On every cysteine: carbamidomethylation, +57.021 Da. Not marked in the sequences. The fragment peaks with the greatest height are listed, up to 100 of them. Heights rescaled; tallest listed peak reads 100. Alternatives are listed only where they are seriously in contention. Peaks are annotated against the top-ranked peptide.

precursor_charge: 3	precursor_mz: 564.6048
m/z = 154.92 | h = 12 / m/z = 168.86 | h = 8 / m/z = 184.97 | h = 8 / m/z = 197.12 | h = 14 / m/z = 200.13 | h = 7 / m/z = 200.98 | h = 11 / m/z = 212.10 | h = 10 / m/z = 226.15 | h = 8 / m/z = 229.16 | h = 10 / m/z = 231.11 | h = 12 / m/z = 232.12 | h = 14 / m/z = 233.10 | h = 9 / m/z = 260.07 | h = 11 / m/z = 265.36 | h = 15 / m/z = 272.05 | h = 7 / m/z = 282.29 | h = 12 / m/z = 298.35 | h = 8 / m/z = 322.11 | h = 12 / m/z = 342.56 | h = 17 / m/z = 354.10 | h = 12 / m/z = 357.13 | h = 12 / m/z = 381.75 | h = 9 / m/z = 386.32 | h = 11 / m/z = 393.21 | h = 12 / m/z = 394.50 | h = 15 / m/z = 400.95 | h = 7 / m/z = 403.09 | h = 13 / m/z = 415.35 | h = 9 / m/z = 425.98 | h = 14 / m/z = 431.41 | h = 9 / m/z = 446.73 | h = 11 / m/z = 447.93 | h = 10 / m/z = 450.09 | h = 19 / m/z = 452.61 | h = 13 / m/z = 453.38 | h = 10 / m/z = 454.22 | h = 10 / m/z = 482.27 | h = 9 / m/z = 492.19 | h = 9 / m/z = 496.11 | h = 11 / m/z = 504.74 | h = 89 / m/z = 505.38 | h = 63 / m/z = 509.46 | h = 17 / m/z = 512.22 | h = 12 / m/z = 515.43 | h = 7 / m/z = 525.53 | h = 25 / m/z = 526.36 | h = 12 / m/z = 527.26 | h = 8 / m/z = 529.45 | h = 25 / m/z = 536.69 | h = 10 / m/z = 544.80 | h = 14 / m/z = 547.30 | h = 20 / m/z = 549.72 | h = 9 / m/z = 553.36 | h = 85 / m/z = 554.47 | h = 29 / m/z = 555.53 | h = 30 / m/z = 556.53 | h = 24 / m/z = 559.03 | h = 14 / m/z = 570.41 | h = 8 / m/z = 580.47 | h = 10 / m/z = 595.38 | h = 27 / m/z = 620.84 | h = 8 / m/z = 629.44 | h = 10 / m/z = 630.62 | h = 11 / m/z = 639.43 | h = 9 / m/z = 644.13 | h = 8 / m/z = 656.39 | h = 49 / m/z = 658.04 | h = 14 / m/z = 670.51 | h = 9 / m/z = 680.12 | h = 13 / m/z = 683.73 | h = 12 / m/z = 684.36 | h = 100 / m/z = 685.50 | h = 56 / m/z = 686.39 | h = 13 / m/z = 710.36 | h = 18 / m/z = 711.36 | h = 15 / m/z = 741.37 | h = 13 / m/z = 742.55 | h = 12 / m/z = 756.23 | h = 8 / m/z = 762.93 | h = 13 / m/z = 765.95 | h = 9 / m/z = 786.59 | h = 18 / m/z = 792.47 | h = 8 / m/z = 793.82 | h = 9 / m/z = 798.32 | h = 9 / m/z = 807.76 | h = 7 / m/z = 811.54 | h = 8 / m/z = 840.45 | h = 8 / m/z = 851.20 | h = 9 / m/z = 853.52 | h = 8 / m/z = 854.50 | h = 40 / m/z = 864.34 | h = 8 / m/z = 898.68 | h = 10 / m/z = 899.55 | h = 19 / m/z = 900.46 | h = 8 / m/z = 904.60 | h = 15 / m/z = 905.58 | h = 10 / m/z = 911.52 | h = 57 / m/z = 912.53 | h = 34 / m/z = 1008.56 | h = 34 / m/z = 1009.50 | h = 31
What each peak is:
482.27 → y3+ +CFR
595.38 → y4+ +L
710.36 → y5+ +D
854.50 → y7+ +GS
911.52 → y8+ +G
1008.56 → y9+ +P
504.74 → y9++
570.41 → y10++ +M
454.22 → b4+
553.36 → b5+ +V
684.36 → b6+ +M
200.13 → a2+
656.39 → a6+
554.47 → b5+ isotope
685.50 → b6+ isotope
912.53 → y8+ isotope
Candidates:
#1 AREPVMPGGSDLCFR [high, 99%]
Molecular formula: C71H114N22O22S2
Calculated monoisotopic mass: 1690.7919 Da
Precursor error: +0.4 ppm
Explained intensity: 38%
Bond coverage: 8 of 14
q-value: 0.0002
Stretches of unproven order: A1-P4, G9-S10, C13-R15

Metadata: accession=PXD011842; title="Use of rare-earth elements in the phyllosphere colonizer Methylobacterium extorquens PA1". Species: Methylorubrum extorquens PA1. Sample conditions: strain: PA1; material: bacterial cells; setting: in planta (Arabidopsis thaliana phyllosphere). The digesting enzyme was trypsin. Instrument: Orbitrap Fusion (fragmentation by HCD). Fragment m/z values are accurate only to about 0.5.